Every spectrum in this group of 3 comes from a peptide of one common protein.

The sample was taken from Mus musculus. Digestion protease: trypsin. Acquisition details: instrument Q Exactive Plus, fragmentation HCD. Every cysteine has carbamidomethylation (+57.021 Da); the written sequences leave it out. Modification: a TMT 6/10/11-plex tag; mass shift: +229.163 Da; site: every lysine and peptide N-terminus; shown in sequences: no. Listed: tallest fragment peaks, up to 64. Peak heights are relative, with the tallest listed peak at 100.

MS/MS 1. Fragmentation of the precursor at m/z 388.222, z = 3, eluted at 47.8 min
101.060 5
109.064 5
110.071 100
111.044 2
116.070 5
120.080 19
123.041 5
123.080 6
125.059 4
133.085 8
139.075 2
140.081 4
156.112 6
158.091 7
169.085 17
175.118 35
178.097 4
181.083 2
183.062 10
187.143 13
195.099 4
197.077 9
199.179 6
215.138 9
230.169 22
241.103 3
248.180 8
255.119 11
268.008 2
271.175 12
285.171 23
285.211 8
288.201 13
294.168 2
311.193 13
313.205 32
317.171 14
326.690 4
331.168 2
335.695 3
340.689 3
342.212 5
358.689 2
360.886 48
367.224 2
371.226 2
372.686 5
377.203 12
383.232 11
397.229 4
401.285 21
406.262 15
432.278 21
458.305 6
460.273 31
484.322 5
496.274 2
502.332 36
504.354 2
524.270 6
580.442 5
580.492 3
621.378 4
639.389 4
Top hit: M[Oxidation]FHTLLR
Conf.: 0.99
Assignments: 110.071 is imm(H) | 120.080 is imm(F) | 158.091 is y1-17 | 175.118 is y1 | 187.143 is internal-TL-28 | 215.138 is internal-TL | 230.169 is tag ion | 271.175 is y2-17 | 288.201 is y2 | 311.193 is y5-18^2 | 331.168 is b3^2 | 372.686 is b4-18^2 | 377.203 is b1 | 401.285 is y3 | 460.273 is b2-64 | 484.322 is y4-18 | 496.274 is a2 | 502.332 is y4 | 524.270 is b2 | 621.378 is y5-18 | 639.389 is y5

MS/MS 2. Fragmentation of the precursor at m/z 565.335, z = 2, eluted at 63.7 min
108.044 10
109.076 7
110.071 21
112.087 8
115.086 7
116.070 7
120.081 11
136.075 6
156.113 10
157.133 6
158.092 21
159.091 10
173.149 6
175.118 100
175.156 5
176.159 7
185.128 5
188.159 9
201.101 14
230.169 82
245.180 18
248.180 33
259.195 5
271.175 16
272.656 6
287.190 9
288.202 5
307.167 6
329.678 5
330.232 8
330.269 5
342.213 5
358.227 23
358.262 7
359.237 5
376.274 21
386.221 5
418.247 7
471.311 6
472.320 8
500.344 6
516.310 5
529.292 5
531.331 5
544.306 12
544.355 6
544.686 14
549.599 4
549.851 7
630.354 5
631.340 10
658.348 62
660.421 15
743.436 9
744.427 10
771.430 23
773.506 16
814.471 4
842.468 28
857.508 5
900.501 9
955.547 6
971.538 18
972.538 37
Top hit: GAWNLALR
Conf.: 0.99
Assignments: 112.087 is imm(R-17) | 157.133 is internal-LA-28 | 158.092 is y1-17 | 159.091 is imm(W) | 175.118 is y1 | 185.128 is internal-LA | 230.169 is tag ion | 259.195 is a1 | 271.175 is y2-17 | 287.190 is b1 | 288.202 is y2 | 330.232 is a2 | 342.213 is y3-17 | 358.227 is b2 | 359.237 is y3 | 472.320 is y4 | 516.310 is a3 | 544.306 is b3 | 630.354 is a4 | 658.348 is b4 | 743.436 is a5 | 771.430 is b5 | 814.471 is a6 | 842.468 is b6 | 955.547 is b7

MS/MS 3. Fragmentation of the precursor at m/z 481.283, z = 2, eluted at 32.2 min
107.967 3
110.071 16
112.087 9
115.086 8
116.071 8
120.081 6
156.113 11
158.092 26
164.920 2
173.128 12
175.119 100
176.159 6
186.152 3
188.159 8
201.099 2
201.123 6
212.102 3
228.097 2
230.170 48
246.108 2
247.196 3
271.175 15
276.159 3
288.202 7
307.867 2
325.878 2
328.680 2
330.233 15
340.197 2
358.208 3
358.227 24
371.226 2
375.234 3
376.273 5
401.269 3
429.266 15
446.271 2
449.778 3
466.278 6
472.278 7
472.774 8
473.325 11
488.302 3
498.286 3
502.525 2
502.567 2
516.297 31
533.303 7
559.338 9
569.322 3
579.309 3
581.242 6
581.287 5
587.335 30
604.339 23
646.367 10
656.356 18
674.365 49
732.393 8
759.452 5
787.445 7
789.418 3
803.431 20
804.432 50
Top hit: QASASLR
Conf.: 0.99
Assignments: 112.087 is imm(R-17) | 158.092 is y1-17 | 173.128 is internal-SL-28 | 175.119 is y1 | 201.123 is internal-SL | 228.097 is internal-SAS-18 | 230.170 is tag ion | 246.108 is internal-SAS | 271.175 is y2-17 | 288.202 is y2 | 330.233 is a1 | 358.208 is y3-17 | 358.227 is b1 | 375.234 is y3 | 401.269 is a2 | 429.266 is b2 | 446.271 is y4 | 472.278 is precursor-18^2 | 472.774 is precursor-17^2 | 488.302 is a3 | 498.286 is b3-18 | 516.297 is b3 | 533.303 is y5 | 559.338 is a4 | 569.322 is b4-18 | 587.335 is b4 | 604.339 is y6 | 646.367 is a5 | 656.356 is b5-18 | 674.365 is b5 | 759.452 is a6 | 787.445 is b6

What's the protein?
PH and SEC7 domain-containing protein 4 (Psd4, Q8BLR5).

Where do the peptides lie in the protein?
QASASLR (81-87), GAWNLALR (537-544), MFHTLLR (755-761).

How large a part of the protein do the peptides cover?
Sequence coverage: 22/1005 residues, 2%.